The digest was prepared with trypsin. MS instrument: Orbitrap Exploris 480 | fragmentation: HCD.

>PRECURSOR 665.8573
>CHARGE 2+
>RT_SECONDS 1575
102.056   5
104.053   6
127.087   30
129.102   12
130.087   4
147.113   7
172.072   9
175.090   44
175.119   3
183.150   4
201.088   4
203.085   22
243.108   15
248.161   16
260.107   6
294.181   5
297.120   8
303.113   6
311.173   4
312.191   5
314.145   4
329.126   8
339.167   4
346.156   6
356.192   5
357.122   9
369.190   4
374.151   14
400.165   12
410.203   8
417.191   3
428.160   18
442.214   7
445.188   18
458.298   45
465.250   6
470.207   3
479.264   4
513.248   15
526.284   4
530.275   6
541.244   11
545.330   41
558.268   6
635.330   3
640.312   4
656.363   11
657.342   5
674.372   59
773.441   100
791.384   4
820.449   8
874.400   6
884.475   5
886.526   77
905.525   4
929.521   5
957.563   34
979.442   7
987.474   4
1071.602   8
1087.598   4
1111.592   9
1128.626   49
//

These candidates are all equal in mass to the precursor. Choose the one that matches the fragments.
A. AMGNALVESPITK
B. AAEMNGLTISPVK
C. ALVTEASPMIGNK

Option A, AMGNALVESPITK.

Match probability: 0.99
Matched peaks:
- y(1), 147.113
- y(2), 248.161
- y(4), 458.298
- y(5), 545.330
- y(6), 674.372
- y(7), 773.441
- y(8), 886.526
- y(9), 957.563
- y(10), 1071.602
- y(11), 1128.626
- b(2), 203.085
- b(3), 260.107
- b(4), 374.151
- b(5), 445.188
- b(6), 558.268
- b(7), 657.342
- y(1)-H2O, 129.102
- y(1)-NH3, 130.087
- y(6)-H2O, 656.363
- y(11)-NH3, 1111.592
- b(4)-NH3, 357.122
- b(5)-NH3, 428.160
- b(6)-NH3, 541.244
- b(7)-NH3, 640.312
- a(2), 175.090
- a(4), 346.156
- a(5), 417.191
- a(6), 530.275
- internal GN, 172.072
- internal GNA, 243.108
- internal PIT-H2O, 294.181
- internal MGN, 303.113
- internal PIT, 312.191
- internal GNAL, 356.192
- immonium E, 102.056
- immonium M, 104.053